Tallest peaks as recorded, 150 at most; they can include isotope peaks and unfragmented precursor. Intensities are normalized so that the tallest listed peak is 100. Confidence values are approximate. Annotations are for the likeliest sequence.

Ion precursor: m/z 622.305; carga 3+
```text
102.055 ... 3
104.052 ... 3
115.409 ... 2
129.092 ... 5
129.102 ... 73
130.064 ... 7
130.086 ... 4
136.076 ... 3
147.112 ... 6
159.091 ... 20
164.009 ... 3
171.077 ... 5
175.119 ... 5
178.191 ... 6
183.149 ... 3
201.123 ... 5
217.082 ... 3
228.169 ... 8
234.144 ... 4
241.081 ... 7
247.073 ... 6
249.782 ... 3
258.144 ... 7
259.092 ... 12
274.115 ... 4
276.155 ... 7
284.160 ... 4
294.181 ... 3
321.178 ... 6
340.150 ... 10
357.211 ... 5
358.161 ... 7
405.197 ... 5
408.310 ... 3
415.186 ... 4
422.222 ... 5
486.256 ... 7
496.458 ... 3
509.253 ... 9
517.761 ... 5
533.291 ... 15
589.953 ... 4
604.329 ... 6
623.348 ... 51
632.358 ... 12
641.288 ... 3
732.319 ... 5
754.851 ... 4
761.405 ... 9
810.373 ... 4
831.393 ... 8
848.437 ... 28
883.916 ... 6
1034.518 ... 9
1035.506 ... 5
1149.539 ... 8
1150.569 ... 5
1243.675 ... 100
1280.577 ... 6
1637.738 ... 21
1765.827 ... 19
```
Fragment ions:
102.055	immonium E
104.052	immonium M
129.102	y1-18
130.086	y1-17
147.112	y1
159.091	immonium W
217.082	internal SE
228.169	b2
241.081	internal EE-18
247.073	internal MD
258.144	y2-18
259.092	internal EE
276.155	y2
284.160	b5-18^2+
340.150	internal EEV-18
357.211	b3
358.161	internal EEV
405.197	y3
486.256	b4
509.253	y8-17^2+
517.761	y8^2+
533.291	y4
632.358	y5
754.851	y12^2+
761.405	y6
810.373	y13-18^2+
831.393	b7
848.437	y7
1034.518	y8
1149.539	y9
1280.577	y10
1637.738	y13
1765.827	y14
Rank 1: VKEEVMDWSEVKEEK (99%)
Modifications: none; Monoisotopic mass: 1863.8924 Da; Cleavages seen: 14 of 14; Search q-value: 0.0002

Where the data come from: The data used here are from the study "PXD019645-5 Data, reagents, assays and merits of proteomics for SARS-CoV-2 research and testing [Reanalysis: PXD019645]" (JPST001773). Proteolysis was carried out with trypsin. Instrument for these spectra: Orbitrap Fusion Lumos.